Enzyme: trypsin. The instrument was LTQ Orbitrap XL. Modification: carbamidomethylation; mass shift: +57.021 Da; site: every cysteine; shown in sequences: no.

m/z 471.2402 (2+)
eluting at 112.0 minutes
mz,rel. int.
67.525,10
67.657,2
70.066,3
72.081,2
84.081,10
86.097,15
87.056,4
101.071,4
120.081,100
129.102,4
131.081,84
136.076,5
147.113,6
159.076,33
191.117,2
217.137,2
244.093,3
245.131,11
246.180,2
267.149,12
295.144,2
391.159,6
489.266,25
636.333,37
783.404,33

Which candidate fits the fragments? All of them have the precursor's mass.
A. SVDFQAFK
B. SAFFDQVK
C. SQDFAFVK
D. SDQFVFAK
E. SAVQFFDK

Answer: B, SAFFDQVK. Series b and y, matched ions: 1 for A, 6 for B, 2 for C, 1 for D and 3 for E.

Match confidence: 99%
Peak identities: Imm-V 72.08; Imm-K-NH3 84.08; Imm-Q 101.07; Imm-F 120.08; y1-H2O 129.10; a2 131.08; y1 147.11; b2 159.08; internal DQ 244.09; y2 246.18; internal FF-CO 267.15; internal FF 295.14; internal FDQ 391.16; y4 489.27; y5 636.33; y6 783.40